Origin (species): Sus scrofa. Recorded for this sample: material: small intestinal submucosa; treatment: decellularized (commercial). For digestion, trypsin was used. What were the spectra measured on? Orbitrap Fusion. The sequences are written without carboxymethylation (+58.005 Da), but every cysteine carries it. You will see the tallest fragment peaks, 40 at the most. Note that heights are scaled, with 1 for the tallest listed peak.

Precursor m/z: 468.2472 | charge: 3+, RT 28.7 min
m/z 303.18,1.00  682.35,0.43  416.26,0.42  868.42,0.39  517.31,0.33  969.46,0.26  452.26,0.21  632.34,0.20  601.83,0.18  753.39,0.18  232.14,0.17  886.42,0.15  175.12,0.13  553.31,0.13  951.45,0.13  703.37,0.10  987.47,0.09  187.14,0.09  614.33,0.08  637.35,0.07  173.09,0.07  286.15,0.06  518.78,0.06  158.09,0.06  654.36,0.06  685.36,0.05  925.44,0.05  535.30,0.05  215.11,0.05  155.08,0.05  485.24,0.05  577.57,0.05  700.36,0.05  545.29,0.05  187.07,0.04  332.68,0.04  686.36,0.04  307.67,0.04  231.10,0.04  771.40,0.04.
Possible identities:
#1 EALRTEADTIAGR (prob. 0.99)
Elemental formula: C57H99N19O22; Precursor mass error: -1.0 ppm; Intensity explained: 89%; Backbone bonds with an ion: 10 of 12; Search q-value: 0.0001; Protein's organism: Sus scrofa; Measured neutral mass: 1401.720 Da
Peak labels:
| m/z | ion |
|---|---|
| 175.12 | y1 |
| 232.14 | y2 |
| 303.18 | y3 |
| 416.26 | y4 |
| 517.31 | y5 |
| 632.34 | y6 |
| 703.37 | y7 |
| 545.29 | y10²⁺ |
| 601.83 | y11²⁺ |
| 637.35 | y12²⁺ |
| 700.36 | b6 |
| 771.40 | b7 |
| 886.42 | b8 |
| 987.47 | b9 |
| 158.09 | y1-NH3 |
| 215.11 | y2-NH3 |
| 286.15 | y3-NH3 |
| 614.33 | y6-H2O |
| 307.67 | y6-H2O²⁺ |
| 685.36 | y7-H2O |
| 452.26 | b4-H2O |
| 553.31 | b5-H2O |
| 682.35 | b6-H2O |
| 753.39 | b7-H2O |
| 868.42 | b8-H2O |
| 969.46 | b9-H2O |
| 485.24 | b9-H2O²⁺ |
| 173.09 | a2 |
| 187.07 | internal-AD |
| 231.10 | internal-TE |